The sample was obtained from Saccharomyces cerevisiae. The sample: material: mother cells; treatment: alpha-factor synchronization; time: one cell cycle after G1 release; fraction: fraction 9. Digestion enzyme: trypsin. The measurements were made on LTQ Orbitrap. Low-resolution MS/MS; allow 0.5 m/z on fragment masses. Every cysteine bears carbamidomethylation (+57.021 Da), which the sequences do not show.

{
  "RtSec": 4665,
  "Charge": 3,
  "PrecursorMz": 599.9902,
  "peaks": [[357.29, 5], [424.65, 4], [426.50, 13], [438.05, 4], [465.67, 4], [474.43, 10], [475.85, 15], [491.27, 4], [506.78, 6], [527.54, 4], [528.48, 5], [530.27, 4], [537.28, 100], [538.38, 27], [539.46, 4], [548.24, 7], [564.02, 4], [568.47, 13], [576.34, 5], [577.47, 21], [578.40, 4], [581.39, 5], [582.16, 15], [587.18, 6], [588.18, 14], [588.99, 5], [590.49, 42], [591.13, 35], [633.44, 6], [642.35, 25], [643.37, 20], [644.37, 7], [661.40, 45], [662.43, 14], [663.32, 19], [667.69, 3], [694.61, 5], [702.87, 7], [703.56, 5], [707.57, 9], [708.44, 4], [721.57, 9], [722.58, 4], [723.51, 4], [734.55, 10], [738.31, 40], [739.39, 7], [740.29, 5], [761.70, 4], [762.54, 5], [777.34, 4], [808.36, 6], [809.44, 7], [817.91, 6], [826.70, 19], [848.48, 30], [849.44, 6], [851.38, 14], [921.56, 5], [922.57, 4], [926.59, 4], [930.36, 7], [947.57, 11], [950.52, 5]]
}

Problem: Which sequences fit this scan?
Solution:
1. DLKPGNLLVNADCQLK, probability 0.99

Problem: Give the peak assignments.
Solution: b3 at 357.29 | b8^2+ at 426.50 | y8^2+ at 474.43 | b9^2+ at 475.85 | y4 at 548.24 | b11^2+ at 568.47 | y5 at 663.32 | y13^2+ at 721.57 | y6 at 734.55 | b7 at 738.31 | b7 isotope at 739.39 | b15^2+ at 826.70 | y7 at 848.48 | y7 isotope at 849.44 | b8 at 851.38 | y8 at 947.57 | b9 at 950.52

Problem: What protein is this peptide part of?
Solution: Mitogen-activated protein kinase SLT2/MPK1 (SLT2, Q00772), residues 153 to 168.

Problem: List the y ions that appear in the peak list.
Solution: y4, y5, y6, y7, y8 and y13.

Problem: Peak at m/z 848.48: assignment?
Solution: The signal at m/z 848.48 corresponds to y7, namely the last 7 residues (NADCQLK), charge 1+.

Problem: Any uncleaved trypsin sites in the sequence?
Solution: None were missed.